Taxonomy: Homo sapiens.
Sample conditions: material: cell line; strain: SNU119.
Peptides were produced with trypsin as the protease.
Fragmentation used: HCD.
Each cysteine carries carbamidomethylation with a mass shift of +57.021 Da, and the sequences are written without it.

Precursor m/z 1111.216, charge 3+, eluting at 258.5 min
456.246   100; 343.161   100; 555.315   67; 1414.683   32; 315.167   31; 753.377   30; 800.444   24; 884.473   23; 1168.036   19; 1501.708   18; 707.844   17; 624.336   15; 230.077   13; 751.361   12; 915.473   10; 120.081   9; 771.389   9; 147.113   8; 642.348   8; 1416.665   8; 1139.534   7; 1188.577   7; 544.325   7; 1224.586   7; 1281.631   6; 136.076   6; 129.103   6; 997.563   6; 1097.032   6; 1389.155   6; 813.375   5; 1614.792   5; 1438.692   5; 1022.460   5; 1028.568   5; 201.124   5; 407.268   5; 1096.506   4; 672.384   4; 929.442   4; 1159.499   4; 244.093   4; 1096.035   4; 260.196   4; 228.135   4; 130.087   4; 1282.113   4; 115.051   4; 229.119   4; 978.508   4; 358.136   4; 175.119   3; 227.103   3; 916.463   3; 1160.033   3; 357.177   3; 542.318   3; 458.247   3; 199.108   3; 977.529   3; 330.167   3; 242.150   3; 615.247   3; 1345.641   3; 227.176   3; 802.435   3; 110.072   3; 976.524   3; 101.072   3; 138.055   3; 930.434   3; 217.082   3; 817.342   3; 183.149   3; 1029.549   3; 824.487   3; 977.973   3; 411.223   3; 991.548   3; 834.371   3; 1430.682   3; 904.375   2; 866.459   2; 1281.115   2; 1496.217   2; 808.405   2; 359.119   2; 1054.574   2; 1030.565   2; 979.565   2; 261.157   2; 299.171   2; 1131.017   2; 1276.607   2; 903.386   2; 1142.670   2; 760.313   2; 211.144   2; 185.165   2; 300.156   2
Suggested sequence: [Carbamyl]-ADIIVSELLGSFADNELSPECLDGAQHFLK (secure)
Modified residues: carbamylation on the N-terminus; Elemental formula: C146H227N37O50S; Backbone bonds with an ion: 23 of 29; Protein match: Protein arginine N-methyltransferase 5 (PRMT5, O14744); Neutral mass: 3330.626 Da
Ion assignments: b4 = 456.25 | b3 = 343.16 | b5 = 555.32 | y12 = 1414.68 | a3 = 315.17 | b7-H2O = 753.38 | y7 = 800.44 | b8 = 884.47 | y21 2+ = 1168.04 | y13 = 1501.71 | y12 2+ = 707.84 | b6-H2O = 624.34 | b2 = 230.08 | y13 2+ = 751.36 | y8 = 915.47 | immonium F = 120.08 | b7 = 771.39 | y1 = 147.11 | b6 = 642.35 | y20 2+ = 1139.53 | y10 = 1188.58 | y4 = 544.33 | y22 2+ = 1224.59 | y1-H2O = 129.10 | b9 = 997.56 | y25 2+ = 1389.16 | y14 = 1614.79 | y26 2+ = 1438.69 | y9 = 1028.57 | LS internal = 201.12 | y3 = 407.27 | y5 = 672.38 | y16 2+ = 929.44 | NE internal = 244.09 | y2 = 260.20 | y1-NH3 = 130.09 | b1 = 115.05 | DI internal = 229.12 | PE internal = 227.10 | NEL internal = 357.18 | PE-CO internal = 199.11 | SEL internal = 330.17 | PECLD internal = 615.25 | y24 2+ = 1345.64 | II internal = 227.18 | immonium H = 110.07 | immonium Q = 101.07 | SE internal = 217.08 | b8-H2O = 866.46 | y23 2+ = 1281.12 | DNE internal = 359.12 | b10 = 1054.57 | y20-NH3 2+ = 1131.02